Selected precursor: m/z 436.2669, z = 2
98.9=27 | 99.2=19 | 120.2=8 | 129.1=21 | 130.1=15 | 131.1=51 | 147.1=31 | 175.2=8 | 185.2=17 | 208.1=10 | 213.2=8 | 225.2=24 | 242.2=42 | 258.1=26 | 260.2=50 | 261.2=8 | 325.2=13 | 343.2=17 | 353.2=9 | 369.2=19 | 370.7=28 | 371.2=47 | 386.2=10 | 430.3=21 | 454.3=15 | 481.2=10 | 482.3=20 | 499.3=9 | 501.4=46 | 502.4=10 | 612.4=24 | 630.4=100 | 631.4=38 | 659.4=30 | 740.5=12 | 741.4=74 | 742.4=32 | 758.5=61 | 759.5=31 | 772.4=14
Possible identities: {"IQEAGIIK": "99%"}
Modified residues: none
Chemical formula: C39H70N10O12
Calculated monoisotopic mass: 870.5175 Da
Precursor mass error: +2.0 ppm
Explained intensity: 59%
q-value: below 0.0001
Protein match: Small ribosomal subunit protein uS5 (Nmar_0399, A9A596)
Location: 74-81
Order not fixed by the main ion series: none
What each peak is: 129.1 is y1-H2O; 147.1 is y1; 225.2 is b2-NH3; 242.2 is b2; 260.2 is y2; 343.2 is a3; 353.2 is b3-H2O; 371.2 is b3; 430.3 is y4; 481.2 is b5-H2O; 482.3 is b5-NH3; 499.3 is b5; 501.4 is y5; 502.4 is y5 isotope; 612.4 is b6 or y6-H2O; 630.4 is y6; 631.4 is y6 isotope; 740.5 is y7-H2O; 758.5 is y7; 759.5 is y7 isotope

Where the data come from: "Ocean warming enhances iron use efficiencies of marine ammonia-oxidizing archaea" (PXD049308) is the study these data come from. Species of origin: Nitrosopumilus maritimus SCM1. Sample conditions: strain: SCM1; material: whole cells; medium: trace metal clean medium with 1 mM ammonia. Digestion was done with trypsin. The instrument in this experiment was Orbitrap Fusion. Fragment masses are of low resolution, good to about 0.5 m/z.